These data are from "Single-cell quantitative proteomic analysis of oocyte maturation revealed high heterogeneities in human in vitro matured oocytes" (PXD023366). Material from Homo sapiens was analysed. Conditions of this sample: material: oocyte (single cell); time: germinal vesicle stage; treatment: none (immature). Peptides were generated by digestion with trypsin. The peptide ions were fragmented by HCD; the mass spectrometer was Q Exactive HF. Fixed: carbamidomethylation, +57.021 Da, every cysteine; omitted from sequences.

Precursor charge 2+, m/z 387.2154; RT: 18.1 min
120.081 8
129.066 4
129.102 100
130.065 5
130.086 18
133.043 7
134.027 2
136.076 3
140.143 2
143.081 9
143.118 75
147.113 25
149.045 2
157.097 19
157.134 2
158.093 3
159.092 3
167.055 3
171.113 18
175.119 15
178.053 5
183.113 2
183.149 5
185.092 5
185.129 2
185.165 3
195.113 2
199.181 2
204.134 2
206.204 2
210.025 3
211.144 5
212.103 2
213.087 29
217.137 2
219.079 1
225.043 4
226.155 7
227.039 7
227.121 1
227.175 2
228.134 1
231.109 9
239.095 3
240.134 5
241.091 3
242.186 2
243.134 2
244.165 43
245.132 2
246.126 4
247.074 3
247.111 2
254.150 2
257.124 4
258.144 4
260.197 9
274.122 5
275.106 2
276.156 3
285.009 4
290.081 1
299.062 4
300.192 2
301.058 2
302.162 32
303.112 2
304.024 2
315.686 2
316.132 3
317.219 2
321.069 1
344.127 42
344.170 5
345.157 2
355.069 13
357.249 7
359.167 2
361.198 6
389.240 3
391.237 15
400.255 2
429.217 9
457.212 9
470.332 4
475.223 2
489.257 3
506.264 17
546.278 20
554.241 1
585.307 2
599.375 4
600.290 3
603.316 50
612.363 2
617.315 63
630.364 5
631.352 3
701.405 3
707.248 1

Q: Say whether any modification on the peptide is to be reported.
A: No modifications to list.

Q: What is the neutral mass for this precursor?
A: 772.416 Da; that is (m/z − 1.00728) times 2.

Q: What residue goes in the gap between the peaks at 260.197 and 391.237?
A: Gap of 131.040 observed, consistent with residue mass 131.040 for methionine (M).

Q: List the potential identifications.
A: AVPDMLK, 98%

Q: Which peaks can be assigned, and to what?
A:
129.102	y1-H2O
143.118	a2
603.316	y5
344.127	internal PDM
302.162	y5++
147.113	y1
171.113	b2
130.086	y1-NH3
506.264	y4
391.237	y3
260.197	y2
457.212	internal PDML
585.307	y5-H2O
242.186	y2-H2O

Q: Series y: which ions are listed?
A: y1, y2, y3, y4 and y5.

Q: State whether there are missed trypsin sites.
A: None.